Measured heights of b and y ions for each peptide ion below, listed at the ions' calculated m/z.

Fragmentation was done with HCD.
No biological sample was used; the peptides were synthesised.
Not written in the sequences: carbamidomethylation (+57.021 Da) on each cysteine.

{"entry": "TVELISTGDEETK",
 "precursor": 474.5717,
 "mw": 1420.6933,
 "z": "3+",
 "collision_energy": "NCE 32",
 "peaks": [[147.113,13,"y1"],[201.123,86,"b2"],[248.160,7,"y2"],[311.140,3,"y5(2+)"],[330.166,100,"b3"],[377.203,2,"y3"],[390.175,3,"y7(2+)"],[443.250,59,"b4"],[506.246,9,"y4"],[556.334,6,"b5"],[621.273,7,"y5"],[678.294,25,"y6"],[779.342,11,"y7"],[866.374,8,"y8"]]}

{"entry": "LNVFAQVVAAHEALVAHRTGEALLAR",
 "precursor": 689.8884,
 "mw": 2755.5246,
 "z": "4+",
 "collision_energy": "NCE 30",
 "peaks": [[175.119,7,"y1"],[228.134,100,"b2"],[327.203,26,"b3"],[543.361,2,"y5"],[545.308,7,"b5"],[562.320,3,"y10(2+)"],[581.992,6,"y16(3+)"],[597.839,6,"y11(2+)"],[605.671,6,"y17(3+)"],[629.350,11,"y18(3+)"],[647.373,4,"y12(2+)"],[662.373,19,"y19(3+)"],[673.367,2,"b6"],[695.396,18,"y20(3+)"],[703.915,5,"y13(2+)"],[732.404,27,"b14(2+)"],[738.082,14,"y21(3+)"],[739.434,14,"y14(2+)"],[761.761,49,"y22(3+)"],[803.955,15,"y15(2+)"],[810.784,50,"y23(3+)"],[843.806,16,"y24(3+)"],[872.484,25,"y16(2+)"],[881.821,6,"y25(3+)"],[908.003,23,"y17(2+)"],[943.521,42,"y18(2+)"],[993.056,41,"y19(2+)"],[1042.590,16,"y20(2+)"],[1106.619,5,"y21(2+)"],[1142.138,4,"y22(2+)"],[1215.672,2,"y23(2+)"]]}

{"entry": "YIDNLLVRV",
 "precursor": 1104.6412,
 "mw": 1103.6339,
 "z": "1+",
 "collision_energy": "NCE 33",
 "peaks": [[274.187,7,"y2"],[277.155,6,"b2"],[373.256,3,"y3"],[392.182,6,"b3"],[486.340,4,"y4"],[506.225,21,"b4"],[599.424,6,"y5"],[619.309,24,"b5"],[713.467,100,"y6"],[732.393,8,"b6"],[828.494,4,"y7"],[831.461,3,"b7"],[987.562,11,"b8"]]}